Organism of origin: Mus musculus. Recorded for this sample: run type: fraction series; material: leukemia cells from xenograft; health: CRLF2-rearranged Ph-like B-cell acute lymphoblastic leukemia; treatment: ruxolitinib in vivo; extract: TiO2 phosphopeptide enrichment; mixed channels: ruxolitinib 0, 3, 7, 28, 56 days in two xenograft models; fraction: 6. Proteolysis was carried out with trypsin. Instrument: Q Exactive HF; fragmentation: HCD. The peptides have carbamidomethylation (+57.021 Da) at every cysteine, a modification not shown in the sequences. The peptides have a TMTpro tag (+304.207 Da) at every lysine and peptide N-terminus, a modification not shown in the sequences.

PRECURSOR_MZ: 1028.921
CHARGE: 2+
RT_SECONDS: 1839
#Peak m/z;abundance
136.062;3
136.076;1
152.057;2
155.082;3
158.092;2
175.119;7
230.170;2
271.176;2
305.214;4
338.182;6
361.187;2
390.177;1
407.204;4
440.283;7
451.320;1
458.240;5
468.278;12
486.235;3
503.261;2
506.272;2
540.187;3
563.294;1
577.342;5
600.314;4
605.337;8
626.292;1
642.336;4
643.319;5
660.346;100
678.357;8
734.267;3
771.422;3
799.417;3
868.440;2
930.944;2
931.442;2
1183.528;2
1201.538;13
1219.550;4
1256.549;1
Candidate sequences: {"YHGHS[+79.9663]MSDPGVS[+79.9663]YR": "likely", "YHGHSMS[+79.9663]DPGVS[+79.9663]YR": "unlikely"}
Source protein: Pyruvate dehydrogenase E1 component subunit alpha, somatic form, mitochondrial (Pdha1, P35486)
Protein positions: 289-302
Organism: Mus musculus
Observed mass: 2055.827 Da
Peak annotations (best match):
mz,ion
136.076,Y immonium
155.082,internal-PG
158.092,y1-NH3
175.119,y1
305.214,whole tag
338.182,y2
407.204,y3-H3PO4
440.283,a1
468.278,b1
506.272,y4-H3PO4
563.294,y5-H3PO4
577.342,a2
605.337,b2
660.346,y6-H3PO4
771.422,a4
799.417,b4
868.440,b5-H3PO4
1201.538,b8-H3PO4